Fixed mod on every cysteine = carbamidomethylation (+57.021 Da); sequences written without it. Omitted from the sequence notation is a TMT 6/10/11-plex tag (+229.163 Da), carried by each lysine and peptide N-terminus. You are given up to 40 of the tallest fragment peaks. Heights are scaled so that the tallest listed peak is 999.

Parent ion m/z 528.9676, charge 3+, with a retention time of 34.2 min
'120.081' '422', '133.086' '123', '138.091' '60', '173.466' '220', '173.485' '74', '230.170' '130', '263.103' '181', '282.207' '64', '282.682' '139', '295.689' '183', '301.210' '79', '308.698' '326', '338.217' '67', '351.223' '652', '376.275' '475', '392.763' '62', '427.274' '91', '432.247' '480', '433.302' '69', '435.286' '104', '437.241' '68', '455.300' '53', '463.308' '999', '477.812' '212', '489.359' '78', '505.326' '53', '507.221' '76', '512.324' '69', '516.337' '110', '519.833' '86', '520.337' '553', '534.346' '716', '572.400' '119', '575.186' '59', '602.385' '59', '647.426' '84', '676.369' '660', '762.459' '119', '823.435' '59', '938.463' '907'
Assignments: y1 +K = 376.275 | y2 +S = 463.308 | y3 +A = 534.346 | y4 +L = 647.426 | y5 +D = 762.459 | b1 +A = 301.210 | b2 +M = 432.247 | b4 +PF = 676.369 | b5 +F = 823.435 | b6 +D = 938.463 | y3-H2O = 516.337 | internal-FD = 263.103 | internal-PFFD = 507.221 | immonium F = 120.081 | tag ion = 230.170
Call: AMPFFDLASK (confident)
PTMs: only the fixed ones
Chemical formula: C69[13C]8H119N13[15N]2O18S
Mass error: +1.4 ppm
Matched intensity: 60%
Cleavages seen: 8 of 9
Observed mass: 1583.881 Da
Stretches of unproven order: P3-F4

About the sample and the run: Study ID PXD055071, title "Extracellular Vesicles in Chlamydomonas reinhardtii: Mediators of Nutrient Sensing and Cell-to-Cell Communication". The analysed material came from Chlamydomonas reinhardtii. Conditions of this sample: material: extracellular vesicles from culture medium. The protease used was trypsin. Data were collected with HCD fragmentation on Orbitrap Fusion.